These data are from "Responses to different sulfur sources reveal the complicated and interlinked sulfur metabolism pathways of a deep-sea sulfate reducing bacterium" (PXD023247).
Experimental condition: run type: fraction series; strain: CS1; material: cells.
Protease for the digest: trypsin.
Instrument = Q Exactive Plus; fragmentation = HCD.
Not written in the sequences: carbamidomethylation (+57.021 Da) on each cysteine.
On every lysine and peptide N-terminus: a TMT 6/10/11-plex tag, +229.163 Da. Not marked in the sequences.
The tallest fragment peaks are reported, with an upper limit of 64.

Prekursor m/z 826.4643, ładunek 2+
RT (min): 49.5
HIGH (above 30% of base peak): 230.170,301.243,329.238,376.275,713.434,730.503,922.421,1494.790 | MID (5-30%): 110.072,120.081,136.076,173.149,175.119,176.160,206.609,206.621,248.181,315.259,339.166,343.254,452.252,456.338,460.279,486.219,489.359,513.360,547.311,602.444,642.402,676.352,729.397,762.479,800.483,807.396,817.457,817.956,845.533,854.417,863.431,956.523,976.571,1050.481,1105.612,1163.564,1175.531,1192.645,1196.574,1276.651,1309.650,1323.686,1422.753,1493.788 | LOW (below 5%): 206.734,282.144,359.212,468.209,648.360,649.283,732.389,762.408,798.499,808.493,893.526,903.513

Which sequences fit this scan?
VMSEMDQLLK - 0.99

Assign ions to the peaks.
whole tag (230.170) | a1 (301.243) | b1 (329.238) | y1 (376.275) | b2 (460.279) | y2 (489.359) | b3 (547.311) | y3 (602.444) | a4 (648.360) | b4 (676.352) | y4 (730.503) | b5 (807.396) | p-H2O 2+ (817.457) | p-NH3 2+ (817.956) | y5 (845.533) | b6 (922.421) | y6 (976.571) | b7 (1050.481) | y7 (1105.612) | b8 (1163.564) | y8 (1192.645) | b9 (1276.651) | y9 (1323.686)

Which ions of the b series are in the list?
b1, b2, b3, b4, b5, b6, b7, b8 and b9.

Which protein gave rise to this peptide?
histidine kinase (E8L03_15825, A0ABX6NI29), residues 622 to 631 (shared; other genes: 1).

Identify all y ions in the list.
y1, y2, y3, y4, y5, y6, y7, y8 and y9.